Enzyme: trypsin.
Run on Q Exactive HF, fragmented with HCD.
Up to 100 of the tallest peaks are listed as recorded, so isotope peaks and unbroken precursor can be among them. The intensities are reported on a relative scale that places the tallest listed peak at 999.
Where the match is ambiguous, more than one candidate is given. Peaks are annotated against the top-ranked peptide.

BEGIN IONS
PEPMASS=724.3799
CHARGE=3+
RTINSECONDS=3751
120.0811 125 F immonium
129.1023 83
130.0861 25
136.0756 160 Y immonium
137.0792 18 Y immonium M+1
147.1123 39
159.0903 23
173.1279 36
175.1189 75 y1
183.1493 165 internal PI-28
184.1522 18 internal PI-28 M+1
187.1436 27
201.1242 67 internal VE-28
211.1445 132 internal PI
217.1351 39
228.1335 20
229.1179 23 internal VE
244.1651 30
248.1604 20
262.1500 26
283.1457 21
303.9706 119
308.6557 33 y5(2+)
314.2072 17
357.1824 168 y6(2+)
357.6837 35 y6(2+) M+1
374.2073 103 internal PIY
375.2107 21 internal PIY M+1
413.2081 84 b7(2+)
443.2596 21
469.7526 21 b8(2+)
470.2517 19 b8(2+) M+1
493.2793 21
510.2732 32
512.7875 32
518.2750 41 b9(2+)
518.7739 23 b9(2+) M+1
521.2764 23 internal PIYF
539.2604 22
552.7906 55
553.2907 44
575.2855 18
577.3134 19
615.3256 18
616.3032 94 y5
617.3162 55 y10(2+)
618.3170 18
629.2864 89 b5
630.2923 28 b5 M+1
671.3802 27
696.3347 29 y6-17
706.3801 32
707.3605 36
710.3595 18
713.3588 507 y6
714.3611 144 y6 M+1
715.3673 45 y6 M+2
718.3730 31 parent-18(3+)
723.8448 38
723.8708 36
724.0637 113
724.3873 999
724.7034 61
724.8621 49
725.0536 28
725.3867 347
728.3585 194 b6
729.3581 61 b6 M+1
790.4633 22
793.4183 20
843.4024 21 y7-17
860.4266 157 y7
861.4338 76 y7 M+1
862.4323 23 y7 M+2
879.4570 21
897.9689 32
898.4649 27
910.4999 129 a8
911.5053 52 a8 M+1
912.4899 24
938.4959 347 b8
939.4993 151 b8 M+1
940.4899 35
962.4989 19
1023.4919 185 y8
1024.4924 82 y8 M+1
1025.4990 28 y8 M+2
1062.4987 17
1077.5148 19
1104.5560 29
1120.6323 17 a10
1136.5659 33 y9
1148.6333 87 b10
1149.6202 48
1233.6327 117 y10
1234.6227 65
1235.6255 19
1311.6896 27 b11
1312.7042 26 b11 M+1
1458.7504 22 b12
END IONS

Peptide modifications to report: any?
None to report.

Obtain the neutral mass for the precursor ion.
2170.118 Da, which is the difference m/z − 1.00728 multiplied by 3.

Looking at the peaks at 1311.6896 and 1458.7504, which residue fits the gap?
Between the peaks lies a gap of 147.0608, matching phenylalanine (F), for which the residue mass is 147.0684.

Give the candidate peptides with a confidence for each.
1) ERVEDVPIPIYFPPESQR (confidence 98%)

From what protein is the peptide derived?
Large ribosomal subunit protein bL28m (MRPL28, Q13084), residues 60 to 77.